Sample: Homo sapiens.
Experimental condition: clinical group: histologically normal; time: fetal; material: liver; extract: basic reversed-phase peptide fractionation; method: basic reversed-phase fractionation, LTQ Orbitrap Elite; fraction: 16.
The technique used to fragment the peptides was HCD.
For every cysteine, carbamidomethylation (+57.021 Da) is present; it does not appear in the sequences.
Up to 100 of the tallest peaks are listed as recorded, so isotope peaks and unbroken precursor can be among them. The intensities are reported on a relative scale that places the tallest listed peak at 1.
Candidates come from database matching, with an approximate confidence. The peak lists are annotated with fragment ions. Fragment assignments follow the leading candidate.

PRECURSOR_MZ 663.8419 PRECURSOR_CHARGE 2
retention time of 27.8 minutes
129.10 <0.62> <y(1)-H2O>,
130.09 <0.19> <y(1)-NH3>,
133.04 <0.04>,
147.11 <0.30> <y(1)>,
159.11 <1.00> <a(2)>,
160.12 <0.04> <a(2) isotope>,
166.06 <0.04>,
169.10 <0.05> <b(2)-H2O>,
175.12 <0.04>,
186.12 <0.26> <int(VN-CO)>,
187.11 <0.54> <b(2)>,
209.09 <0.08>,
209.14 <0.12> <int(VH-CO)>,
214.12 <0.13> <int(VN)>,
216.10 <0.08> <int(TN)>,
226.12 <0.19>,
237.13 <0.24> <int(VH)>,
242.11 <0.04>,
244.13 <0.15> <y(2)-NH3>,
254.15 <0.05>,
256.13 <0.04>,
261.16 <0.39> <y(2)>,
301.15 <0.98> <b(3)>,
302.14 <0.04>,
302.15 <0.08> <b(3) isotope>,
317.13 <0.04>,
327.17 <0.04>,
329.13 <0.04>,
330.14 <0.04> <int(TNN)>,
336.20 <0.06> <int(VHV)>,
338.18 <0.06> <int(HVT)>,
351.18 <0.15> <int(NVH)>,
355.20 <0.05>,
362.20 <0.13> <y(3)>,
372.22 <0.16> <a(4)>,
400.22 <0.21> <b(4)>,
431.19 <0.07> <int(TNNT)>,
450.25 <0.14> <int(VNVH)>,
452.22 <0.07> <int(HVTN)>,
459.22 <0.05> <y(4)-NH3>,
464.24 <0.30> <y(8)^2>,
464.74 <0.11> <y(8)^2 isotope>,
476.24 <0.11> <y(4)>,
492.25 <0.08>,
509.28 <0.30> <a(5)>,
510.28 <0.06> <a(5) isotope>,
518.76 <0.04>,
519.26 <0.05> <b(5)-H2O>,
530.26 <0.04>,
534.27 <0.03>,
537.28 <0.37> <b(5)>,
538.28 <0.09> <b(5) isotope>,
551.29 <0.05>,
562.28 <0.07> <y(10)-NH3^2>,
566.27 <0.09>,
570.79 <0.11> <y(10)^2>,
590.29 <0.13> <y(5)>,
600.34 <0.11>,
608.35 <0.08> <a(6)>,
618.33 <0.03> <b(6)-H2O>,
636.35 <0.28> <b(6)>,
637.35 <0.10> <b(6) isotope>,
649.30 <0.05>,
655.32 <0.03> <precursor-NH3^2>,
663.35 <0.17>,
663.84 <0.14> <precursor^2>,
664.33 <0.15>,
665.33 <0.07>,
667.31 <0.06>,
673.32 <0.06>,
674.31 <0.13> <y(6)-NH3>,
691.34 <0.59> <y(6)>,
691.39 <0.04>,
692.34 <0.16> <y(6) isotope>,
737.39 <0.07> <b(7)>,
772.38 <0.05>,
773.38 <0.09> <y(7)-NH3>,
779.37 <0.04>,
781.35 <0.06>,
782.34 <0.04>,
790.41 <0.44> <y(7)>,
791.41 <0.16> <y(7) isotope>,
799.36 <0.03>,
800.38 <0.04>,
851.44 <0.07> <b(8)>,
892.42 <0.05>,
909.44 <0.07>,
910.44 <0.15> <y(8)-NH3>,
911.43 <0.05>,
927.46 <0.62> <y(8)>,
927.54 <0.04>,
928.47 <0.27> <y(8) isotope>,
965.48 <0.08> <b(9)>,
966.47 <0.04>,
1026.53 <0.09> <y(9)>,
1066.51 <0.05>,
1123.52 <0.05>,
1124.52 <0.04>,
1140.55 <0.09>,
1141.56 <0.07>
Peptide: SVNVHVTNNTNK
Est. probability: 99%
Mods: none
Precursor mass error: +0.4 ppm
Bonds covered: 10 of 11
Protein match: Beta-arrestin-1 (ARRB1, P49407)
Location: 215-226
Measured neutral mass: 1325.669 Da
Stretches of unproven order: S1-V2